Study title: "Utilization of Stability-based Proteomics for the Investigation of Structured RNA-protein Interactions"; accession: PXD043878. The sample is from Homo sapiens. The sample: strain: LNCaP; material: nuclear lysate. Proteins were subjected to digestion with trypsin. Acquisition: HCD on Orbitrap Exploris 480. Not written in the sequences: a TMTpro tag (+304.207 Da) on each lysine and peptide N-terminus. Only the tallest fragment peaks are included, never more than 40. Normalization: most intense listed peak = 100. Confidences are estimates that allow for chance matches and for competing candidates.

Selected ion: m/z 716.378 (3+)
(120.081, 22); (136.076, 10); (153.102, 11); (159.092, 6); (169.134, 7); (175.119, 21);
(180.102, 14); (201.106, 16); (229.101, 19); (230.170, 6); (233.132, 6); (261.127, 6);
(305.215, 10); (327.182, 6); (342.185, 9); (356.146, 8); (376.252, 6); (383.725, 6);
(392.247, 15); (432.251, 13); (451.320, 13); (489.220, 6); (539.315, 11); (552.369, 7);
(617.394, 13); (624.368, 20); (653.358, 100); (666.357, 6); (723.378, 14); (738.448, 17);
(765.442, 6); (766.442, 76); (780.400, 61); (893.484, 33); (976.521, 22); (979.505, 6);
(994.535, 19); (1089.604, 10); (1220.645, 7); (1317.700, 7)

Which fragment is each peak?
Imm-F = 120.081, Imm-Y = 136.076, y(1) = 175.119, int(PM-CO) = 201.106, int(PM) = 229.101, int(LM(ox)-CO) = 233.132, int(LM(ox)) = 261.127, tag ion = 305.215, int(LPM) = 342.185, b(1) = 392.247, int(PMLM(ox)) = 489.220, b(2) = 539.315, b(3) = 653.358, y(6) = 666.357, y(7) = 723.378, a(4) = 738.448, b(4) = 766.442, y(8) = 780.400, y(9) = 893.484, b(6)-H2O = 976.521, b(6) = 994.535, b(7)-H2O = 1089.604, y(12)-CH4SO = 1220.645, y(13)-CH4SO = 1317.700

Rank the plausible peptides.
SFNLPMLM(ox)LGGGGYTIR
How sure: confident, 98%
Also possible: none

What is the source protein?
Histone deacetylase 1 (HDAC1, Q13547), residues 290 to 306.

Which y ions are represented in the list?
y1, y6, y7, y8 and y9.

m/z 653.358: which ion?
The peak at m/z 653.358 is the ion b(3), which here means the first 3 residues (SFN), charge 1+.